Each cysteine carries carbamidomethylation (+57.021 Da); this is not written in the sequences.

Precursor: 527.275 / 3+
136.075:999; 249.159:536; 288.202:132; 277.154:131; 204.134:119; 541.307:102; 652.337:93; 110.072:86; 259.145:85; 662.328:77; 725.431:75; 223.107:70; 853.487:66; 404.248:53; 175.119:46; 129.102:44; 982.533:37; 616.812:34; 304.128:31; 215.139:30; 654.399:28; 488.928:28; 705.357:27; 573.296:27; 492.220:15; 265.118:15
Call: YLASYEQAIHSIGK (secure, 99%)
Intensity explained: 84%
Bonds covered: 10 of 13
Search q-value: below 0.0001
Order taken from the database: Y1-L2, S11-I12, G13-K14
Marked peaks:
- 136.08: Imm-Y
- 249.16: a2
- 277.15: b2
- 204.13: y2
- 541.31: y5
- 652.34: y12 2+
- 110.07: Imm-H
- 259.15: b2-H2O
- 725.43: y7
- 853.49: y8
- 404.25: y4
- 129.10: y1-H2O
- 982.53: y9
- 616.81: y11 2+
- 654.40: y6
- 573.30: y10 2+

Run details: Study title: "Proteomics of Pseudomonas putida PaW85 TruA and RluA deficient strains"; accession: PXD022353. The sample analysed here came from Pseudomonas putida KT2440. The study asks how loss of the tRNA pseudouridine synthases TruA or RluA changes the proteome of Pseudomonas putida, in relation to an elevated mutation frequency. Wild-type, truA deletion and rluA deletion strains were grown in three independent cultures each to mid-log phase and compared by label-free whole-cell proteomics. Experimental condition: strain: PaW85 (KT2440 isogenic); material: whole cells; genotype: wild type; medium: M9 glucose + casamino acids; time: mid-log phase. The digestion used trypsin. MS instrument: LTQ Orbitrap XL.